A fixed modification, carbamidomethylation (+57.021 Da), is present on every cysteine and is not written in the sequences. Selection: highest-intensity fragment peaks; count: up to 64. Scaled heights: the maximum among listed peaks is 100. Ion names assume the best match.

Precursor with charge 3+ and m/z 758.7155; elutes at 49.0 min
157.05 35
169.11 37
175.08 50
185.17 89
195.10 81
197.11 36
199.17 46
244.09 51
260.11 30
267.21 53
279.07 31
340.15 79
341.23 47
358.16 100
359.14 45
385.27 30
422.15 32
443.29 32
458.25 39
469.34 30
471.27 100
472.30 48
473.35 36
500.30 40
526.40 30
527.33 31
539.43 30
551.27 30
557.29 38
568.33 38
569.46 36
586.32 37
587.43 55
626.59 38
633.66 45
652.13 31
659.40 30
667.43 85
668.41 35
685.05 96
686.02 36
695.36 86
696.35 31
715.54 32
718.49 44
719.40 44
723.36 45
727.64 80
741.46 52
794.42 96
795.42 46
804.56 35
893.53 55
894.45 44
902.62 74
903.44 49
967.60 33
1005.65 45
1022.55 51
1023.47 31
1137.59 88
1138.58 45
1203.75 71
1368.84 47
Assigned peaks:
175.08 y1 +R
422.15 y3 +CS
695.36 y5 +CL
794.42 y6 +V
893.53 y7 +V
1022.55 y8 +E
1137.59 y9 +D
633.66 y10^2+ +K
804.56 y13^2+ +LND
902.62 y15^2+ +PV
195.10 b2 +HG
358.16 b3 +Y
471.27 b4 +L
568.33 b5 +P
667.43 b6 +V
340.15 b3-H2O
668.41 b6 iso1
696.35 y5 iso1
795.42 y6 iso1
1023.47 y8 iso1
1138.58 y9 iso1
Candidates:
#1 HGYLPVLNDKDEVVCLCSR	0.90
Elemental formula: C97H156N28O31S2
Calculated monoisotopic mass: 2273.0933 Da
Cleavages seen: 13 of 18
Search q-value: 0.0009
Order not fixed by the main ion series: H1-G2, L7-D9, C15-L16, C17-S18

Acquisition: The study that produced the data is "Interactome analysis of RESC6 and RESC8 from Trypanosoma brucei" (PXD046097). Source species: Trypanosoma brucei. Biotin labelling (100 µM, 20 min), mitochondrial isolation, streptavidin bead pulldown, SDS-aided on-bead precipitation and trypsin digestion; nano-LC on a 65 cm CSH C18 column, Orbitrap Fusion Lumos, DDA with HCD and ion trap MS2. Experimental condition: strain: procyclic form 29-13; material: mitochondrial extract; extract: streptavidin pulldown of biotinylated proteins; genotype: RESC8-TurboID, RESC14 RNAi. Protein digestion was performed with trypsin. Fragment spectra were generated by HCD and measured on Orbitrap Fusion Lumos. Low-resolution MS/MS; allow 0.5 m/z on fragment masses.